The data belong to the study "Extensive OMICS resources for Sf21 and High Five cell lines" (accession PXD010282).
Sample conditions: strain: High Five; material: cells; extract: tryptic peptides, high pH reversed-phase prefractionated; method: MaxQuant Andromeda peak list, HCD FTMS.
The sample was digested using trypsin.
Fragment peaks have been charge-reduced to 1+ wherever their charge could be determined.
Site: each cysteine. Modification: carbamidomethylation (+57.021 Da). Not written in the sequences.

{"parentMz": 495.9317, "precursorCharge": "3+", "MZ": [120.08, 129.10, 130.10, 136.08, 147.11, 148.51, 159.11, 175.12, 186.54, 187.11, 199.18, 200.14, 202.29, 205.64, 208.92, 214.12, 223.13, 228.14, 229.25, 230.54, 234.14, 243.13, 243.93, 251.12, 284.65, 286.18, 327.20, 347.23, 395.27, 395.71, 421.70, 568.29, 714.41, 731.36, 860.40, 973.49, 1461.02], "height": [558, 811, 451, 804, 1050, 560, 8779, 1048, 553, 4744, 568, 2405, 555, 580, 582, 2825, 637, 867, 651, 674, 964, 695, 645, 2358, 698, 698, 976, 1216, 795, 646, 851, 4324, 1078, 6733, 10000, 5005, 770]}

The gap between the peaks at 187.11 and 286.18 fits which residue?
Difference 99.07, in line with valine (V) (residue mass 99.07).

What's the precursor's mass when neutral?
Mass (neutral) 1484.773 Da, computed as (m/z − 1.00728) × 3.

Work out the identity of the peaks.
136.08 Y immonium, 159.11 a2, 175.12 y1, 187.11 b2, 200.14 NL-CO internal, 214.12 VN internal, 228.14 NL internal, 243.13 LE internal, 284.65 y6 2+, 286.18 b3, 327.20 VNL internal, 421.70 y8-H2O 2+, 568.29 y6, 731.36 y7, 860.40 y8, 973.49 y9

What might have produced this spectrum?
SVVNLLEYGGAHAR, probability 0.99

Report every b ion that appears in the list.
b2 and b3.

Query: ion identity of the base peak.
The peak at m/z 860.40 belongs to y8, i.e. the last 8 residues (EYGGAHAR), charge 1+.

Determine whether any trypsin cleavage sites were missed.
Missed sites: 0.

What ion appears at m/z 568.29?
That peak, m/z 568.29, is y6: the last 6 residues (GGAHAR), charge 1+.